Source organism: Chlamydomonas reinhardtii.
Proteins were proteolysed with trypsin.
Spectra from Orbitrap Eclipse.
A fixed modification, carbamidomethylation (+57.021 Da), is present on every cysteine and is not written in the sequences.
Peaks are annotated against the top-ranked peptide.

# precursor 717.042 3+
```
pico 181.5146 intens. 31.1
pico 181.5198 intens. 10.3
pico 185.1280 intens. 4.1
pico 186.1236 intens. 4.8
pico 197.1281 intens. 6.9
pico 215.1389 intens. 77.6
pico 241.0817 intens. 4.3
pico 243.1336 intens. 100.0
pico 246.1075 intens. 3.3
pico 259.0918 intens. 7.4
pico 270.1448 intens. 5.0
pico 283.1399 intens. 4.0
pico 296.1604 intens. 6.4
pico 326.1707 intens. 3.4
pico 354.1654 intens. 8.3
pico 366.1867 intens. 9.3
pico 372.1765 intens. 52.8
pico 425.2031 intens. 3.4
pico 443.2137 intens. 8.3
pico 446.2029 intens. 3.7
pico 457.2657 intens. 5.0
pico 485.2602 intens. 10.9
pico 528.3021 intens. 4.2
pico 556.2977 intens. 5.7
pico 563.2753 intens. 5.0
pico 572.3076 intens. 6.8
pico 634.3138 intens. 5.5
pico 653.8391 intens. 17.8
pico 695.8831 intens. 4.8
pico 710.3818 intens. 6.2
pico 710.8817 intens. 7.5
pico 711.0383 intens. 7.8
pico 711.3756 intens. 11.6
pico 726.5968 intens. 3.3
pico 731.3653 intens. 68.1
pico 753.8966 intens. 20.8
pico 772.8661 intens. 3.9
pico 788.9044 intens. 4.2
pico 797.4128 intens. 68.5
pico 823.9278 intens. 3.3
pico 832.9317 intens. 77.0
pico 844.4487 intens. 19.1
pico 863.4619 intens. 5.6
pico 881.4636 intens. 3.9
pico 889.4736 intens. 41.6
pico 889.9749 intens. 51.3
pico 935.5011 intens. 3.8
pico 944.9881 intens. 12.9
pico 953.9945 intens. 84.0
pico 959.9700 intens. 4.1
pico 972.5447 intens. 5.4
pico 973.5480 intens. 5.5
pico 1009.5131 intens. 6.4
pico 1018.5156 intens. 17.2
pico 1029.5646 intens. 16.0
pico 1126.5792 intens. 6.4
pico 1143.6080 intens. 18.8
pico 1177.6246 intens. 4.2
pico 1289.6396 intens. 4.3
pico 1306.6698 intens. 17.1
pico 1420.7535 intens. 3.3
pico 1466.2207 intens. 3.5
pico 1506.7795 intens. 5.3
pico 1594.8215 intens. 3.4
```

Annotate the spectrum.
* 243.1336 = b2
* 953.9945 = y17 2+
* 215.1389 = a2
* 832.9317 = y15 2+
* 797.4128 = y14 2+
* 731.3653 = y6
* 372.1765 = b3
* 889.9749 = y16 2+ isotope
* 889.4736 = y16 2+
* 753.8966 = y13 2+
* 844.4487 = y7
* 1143.6080 = y10
* 653.8391 = y11 2+
* 1018.5156 = y18 2+
* 1306.6698 = y11
* 1029.5646 = y9
* 944.9881 = y17-H2O 2+
* 711.3756 = parent-H2O 3+ isotope
* 485.2602 = b4
* 366.1867 = y6 2+
* 443.2137 = internal EELA
* 354.1654 = b3-H2O
* 711.0383 = parent-H2O 3+
* 710.8817 = y12 2+ isotope
* 259.0918 = internal EE
* 572.3076 = y10 2+
* 1009.5131 = y18-H2O 2+
* 1126.5792 = y10-NH3
* 710.3818 = y12 2+
* 556.2977 = b5
* 634.3138 = y5
* 973.5480 = y8 isotope
* 972.5447 = y8
* 1506.7795 = y13
* 457.2657 = a4
* 563.2753 = y4
* 186.1236 = internal GK
* 241.0817 = internal EE-H2O
* 1289.6396 = y11-NH3
* 528.3021 = a5
* 788.9044 = y14-NH3 2+
* 185.1280 = internal LA
* 823.9278 = y15-H2O 2+
* 246.1075 = internal ASS

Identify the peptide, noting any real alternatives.
LEELASSLYNGKLPAMWAR - near certain

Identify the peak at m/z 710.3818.
The peak at m/z 710.3818 belongs to y12 2+, i.e. the last 12 residues (LYNGKLPAMWAR), charge 2+.

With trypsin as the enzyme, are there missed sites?
1, after K12.

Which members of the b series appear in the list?
b2, b3, b4 and b5.